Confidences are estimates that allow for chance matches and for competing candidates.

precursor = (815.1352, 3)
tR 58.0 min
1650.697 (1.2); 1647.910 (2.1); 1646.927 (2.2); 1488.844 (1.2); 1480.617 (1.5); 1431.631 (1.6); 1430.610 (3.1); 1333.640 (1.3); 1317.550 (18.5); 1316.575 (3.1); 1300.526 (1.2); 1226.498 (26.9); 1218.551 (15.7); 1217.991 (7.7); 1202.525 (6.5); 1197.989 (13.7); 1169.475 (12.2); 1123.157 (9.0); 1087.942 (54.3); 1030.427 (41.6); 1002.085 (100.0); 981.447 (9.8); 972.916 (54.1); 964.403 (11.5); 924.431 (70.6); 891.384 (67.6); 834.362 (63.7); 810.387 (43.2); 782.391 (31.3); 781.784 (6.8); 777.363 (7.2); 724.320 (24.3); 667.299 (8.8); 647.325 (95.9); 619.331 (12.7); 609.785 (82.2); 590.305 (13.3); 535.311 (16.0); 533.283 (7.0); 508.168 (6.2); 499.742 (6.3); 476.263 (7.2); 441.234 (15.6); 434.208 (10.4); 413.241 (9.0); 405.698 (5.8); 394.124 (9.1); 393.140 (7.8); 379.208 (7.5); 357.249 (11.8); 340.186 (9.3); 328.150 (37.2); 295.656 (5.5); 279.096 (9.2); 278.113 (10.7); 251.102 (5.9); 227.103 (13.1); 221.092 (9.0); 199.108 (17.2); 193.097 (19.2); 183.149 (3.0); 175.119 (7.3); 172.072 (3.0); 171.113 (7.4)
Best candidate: TPELPLAPRPLKEGSITQGTPLK (confidence 60%)
Observed mass: 2442.384 Da
Annotation: 1002.085 is y19++, 328.150 is b3, 199.108 is b2, 441.234 is b4, 357.249 is y3, 413.241 is a4, 1123.157 is y21++, 171.113 is a2

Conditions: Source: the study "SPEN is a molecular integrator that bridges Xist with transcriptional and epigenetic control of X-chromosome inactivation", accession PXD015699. Sample: Mus musculus. Peptides were produced with trypsin as the protease. These are HCD spectra acquired on Q Exactive HF-X.